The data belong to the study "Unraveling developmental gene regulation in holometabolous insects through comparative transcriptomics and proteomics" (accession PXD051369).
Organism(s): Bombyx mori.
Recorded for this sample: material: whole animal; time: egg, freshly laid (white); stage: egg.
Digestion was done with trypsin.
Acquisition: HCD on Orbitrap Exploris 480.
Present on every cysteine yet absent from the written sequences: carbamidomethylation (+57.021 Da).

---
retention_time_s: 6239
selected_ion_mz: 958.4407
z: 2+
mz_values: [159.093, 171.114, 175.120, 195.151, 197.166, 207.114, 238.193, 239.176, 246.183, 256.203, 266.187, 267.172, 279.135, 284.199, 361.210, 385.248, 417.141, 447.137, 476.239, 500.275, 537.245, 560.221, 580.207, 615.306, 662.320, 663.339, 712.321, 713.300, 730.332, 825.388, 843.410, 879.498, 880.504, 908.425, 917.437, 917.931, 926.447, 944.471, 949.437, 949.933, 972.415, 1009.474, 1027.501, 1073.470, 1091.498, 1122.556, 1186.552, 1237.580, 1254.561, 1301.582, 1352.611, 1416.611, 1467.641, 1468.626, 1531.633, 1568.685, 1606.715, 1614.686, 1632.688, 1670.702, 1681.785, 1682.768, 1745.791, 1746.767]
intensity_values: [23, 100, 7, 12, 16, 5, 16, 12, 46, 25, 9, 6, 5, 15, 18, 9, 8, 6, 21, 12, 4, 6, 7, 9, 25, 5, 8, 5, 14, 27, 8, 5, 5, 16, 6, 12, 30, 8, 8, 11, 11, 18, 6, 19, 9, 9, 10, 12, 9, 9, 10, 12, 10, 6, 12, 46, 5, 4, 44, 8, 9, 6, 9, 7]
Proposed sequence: [+42.0106]-KITDDDLTM[+15.9949]YWDDVK
Posterior probability: 90%
Theoretical neutral mass: 1914.8557 Da; Matched intensity: 83%; Bonds covered: 13 of 14; Precursor neutral mass: 1914.867 Da; Residues whose order the peaks leave open: V14-K15
Matched peaks: 159.093: W immonium, 171.114: b1, 246.183: y2, 256.203: a2, 266.187: b2-H2O, 267.172: b2-NH3, 284.199: b2, 361.210: y3, 385.248: b3, 417.141: internal WDD, 447.137: internal TDDD, 476.239: y4, 500.275: b4, 537.245: b9-H2O(2+), 580.207: internal YWDD, 615.306: b5, 662.320: y5, 712.321: b6-H2O, 713.300: b6-NH3, 730.332: b6, 825.388: y6, 843.410: b7, 908.425: y7-CH4SO, 926.447: b8-H2O, 944.471: b8, 949.437: precursor-H2O(2+), 949.933: precursor-NH3(2+), 972.415: y7, 1009.474: y8-CH4SO, 1027.501: b9-CH4SO, 1073.470: y8, 1091.498: b9, 1122.556: y9-CH4SO, 1186.552: y9, 1237.580: y10-CH4SO, 1254.561: b10, 1301.582: y10, 1352.611: y11-CH4SO, 1416.611: y11, 1467.641: y12-CH4SO, 1531.633: y12, 1568.685: y13-CH4SO, 1614.686: y13-H2O, 1632.688: y13, 1670.702: b13